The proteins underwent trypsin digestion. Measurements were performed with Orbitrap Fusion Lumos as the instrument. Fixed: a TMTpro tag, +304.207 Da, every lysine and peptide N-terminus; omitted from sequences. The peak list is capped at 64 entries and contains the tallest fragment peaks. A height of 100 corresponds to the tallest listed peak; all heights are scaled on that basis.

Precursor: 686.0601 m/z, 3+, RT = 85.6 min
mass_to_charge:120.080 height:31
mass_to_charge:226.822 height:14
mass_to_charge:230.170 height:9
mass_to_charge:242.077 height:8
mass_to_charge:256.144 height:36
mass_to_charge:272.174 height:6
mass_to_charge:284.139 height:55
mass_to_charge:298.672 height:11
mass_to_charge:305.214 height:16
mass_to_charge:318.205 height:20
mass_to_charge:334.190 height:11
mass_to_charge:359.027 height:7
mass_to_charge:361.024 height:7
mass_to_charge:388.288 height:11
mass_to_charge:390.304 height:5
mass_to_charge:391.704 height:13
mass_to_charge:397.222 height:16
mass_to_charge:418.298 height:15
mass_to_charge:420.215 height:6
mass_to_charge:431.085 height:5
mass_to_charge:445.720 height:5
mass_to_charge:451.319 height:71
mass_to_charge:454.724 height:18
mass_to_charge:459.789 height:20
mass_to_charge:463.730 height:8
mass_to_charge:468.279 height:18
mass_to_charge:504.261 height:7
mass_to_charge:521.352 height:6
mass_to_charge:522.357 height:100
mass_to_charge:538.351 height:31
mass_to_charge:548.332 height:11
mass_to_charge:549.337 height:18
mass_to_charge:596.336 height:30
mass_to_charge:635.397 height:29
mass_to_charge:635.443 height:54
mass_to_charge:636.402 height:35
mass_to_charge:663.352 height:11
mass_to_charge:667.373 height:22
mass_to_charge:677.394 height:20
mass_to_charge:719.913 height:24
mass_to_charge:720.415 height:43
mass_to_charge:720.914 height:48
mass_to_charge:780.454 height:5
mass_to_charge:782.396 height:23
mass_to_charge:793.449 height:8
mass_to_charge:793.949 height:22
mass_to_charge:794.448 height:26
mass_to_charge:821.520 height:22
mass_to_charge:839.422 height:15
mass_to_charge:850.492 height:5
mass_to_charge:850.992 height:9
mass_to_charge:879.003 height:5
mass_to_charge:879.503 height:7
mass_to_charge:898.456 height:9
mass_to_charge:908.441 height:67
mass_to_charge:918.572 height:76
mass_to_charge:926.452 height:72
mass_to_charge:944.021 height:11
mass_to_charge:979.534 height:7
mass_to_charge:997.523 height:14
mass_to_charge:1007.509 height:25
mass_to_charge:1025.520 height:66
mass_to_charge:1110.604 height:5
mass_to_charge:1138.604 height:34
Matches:
  YQADGSVIPWLAK [99%]
Modified residues: only the fixed ones
Monoisotopic mass: 2055.1650 Da
Precursor mass error: -3.2 ppm
Share of listed intensity explained: 59%
Bonds covered: 12 of 12
Peaks accounted for:
mass_to_charge:120.080 height:31 id:?
mass_to_charge:226.822 height:14 id:?
mass_to_charge:230.170 height:9 id:?
mass_to_charge:242.077 height:8 id:?
mass_to_charge:256.144 height:36 id:internal-PW-CO
mass_to_charge:272.174 height:6 id:?
mass_to_charge:284.139 height:55 id:internal-PW
mass_to_charge:298.672 height:11 id:?
mass_to_charge:305.214 height:16 id:tag ion
mass_to_charge:318.205 height:20 id:?
mass_to_charge:334.190 height:11 id:?
mass_to_charge:359.027 height:7 id:?
mass_to_charge:361.024 height:7 id:?
mass_to_charge:388.288 height:11 id:?
mass_to_charge:390.304 height:5 id:?
mass_to_charge:391.704 height:13 id:?
mass_to_charge:397.222 height:16 id:internal-IPW
mass_to_charge:418.298 height:15 id:?
mass_to_charge:420.215 height:6 id:?
mass_to_charge:431.085 height:5 id:?
mass_to_charge:445.720 height:5 id:?
mass_to_charge:451.319 height:71 id:y1
mass_to_charge:454.724 height:18 id:?
mass_to_charge:459.789 height:20 id:y5(2+)
mass_to_charge:463.730 height:8 id:?
mass_to_charge:468.279 height:18 id:b1
mass_to_charge:504.261 height:7 id:?
mass_to_charge:521.352 height:6 id:?
mass_to_charge:522.357 height:100 id:y2
mass_to_charge:538.351 height:31 id:?
mass_to_charge:548.332 height:11 id:?
mass_to_charge:549.337 height:18 id:?
mass_to_charge:596.336 height:30 id:b2
mass_to_charge:635.397 height:29 id:?
mass_to_charge:635.443 height:54 id:y3
mass_to_charge:636.402 height:35 id:?
mass_to_charge:663.352 height:11 id:?
mass_to_charge:667.373 height:22 id:b3
mass_to_charge:677.394 height:20 id:?
mass_to_charge:719.913 height:24 id:?
mass_to_charge:720.415 height:43 id:?
mass_to_charge:720.914 height:48 id:?
mass_to_charge:780.454 height:5 id:?
mass_to_charge:782.396 height:23 id:b4
mass_to_charge:793.449 height:8 id:?
mass_to_charge:793.949 height:22 id:?
mass_to_charge:794.448 height:26 id:?
mass_to_charge:821.520 height:22 id:y4
mass_to_charge:839.422 height:15 id:b5
mass_to_charge:850.492 height:5 id:?
mass_to_charge:850.992 height:9 id:?
mass_to_charge:879.003 height:5 id:?
mass_to_charge:879.503 height:7 id:?
mass_to_charge:898.456 height:9 id:a6
mass_to_charge:908.441 height:67 id:b6-H2O
mass_to_charge:918.572 height:76 id:y5
mass_to_charge:926.452 height:72 id:b6
mass_to_charge:944.021 height:11 id:?
mass_to_charge:979.534 height:7 id:?
mass_to_charge:997.523 height:14 id:a7
mass_to_charge:1007.509 height:25 id:b7-H2O
mass_to_charge:1025.520 height:66 id:b7
mass_to_charge:1110.604 height:5 id:a8
mass_to_charge:1138.604 height:34 id:b8